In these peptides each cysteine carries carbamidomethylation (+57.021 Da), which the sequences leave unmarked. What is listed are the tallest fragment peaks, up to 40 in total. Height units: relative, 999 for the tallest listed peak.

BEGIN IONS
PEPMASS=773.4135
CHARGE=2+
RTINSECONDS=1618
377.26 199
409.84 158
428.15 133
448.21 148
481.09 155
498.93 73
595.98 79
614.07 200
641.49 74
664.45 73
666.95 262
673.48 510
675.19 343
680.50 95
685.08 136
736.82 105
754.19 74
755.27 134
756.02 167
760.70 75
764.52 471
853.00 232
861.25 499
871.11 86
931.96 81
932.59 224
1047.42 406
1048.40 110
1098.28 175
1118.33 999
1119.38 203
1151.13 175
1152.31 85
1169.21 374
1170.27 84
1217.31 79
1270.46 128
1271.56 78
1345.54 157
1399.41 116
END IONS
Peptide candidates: {"TVAGVADASVNLATEK": "firm, 99%"}
PTMs: none | Chemical formula: C65H112N18O25 | Precursor error: +5.1 ppm | Share of listed intensity explained: 74% | Backbone bonds with an ion: 11 of 15 | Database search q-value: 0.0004 | Protein: Copper-exporting P-type ATPase (C8U37_1256, A0A2T5IAT8) | Stretches of unproven order: T1-V2, A3-G4, S9-V10, N11-L12
Annotation: 1118.33 = y11, 673.48 = y14++, 861.25 = y8, 764.52 = precursor-H2O++, 1047.42 = y10, 1169.21 = b13, 675.19 = y6, 1119.38 = y11 isotope, 614.07 = b7, 1098.28 = b12, 1345.54 = y14, 481.09 = b6-H2O, 448.21 = y4, 685.08 = b8, 428.15 = b5, 1270.46 = b14, 1399.41 = b15, 1048.40 = y10 isotope, 871.11 = b10, 1170.27 = b13 isotope, 1217.31 = y12, 595.98 = b7-H2O, 1271.56 = b14 isotope, 754.19 = b9-H2O, 664.45 = y14-H2O++, 498.93 = b6

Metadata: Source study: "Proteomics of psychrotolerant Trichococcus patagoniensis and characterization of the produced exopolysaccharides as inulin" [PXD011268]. The sample is from Trichococcus patagoniensis. Sample details: strain: DSM 18806T; material: cells; treatment: growth at 30 °C; extract: French press lysate, in-gel tryptic digest; fraction: gel slice a. Cleaved with trypsin. These are CID spectra acquired on LTQ Orbitrap. Fragment tolerance: 0.5 m/z.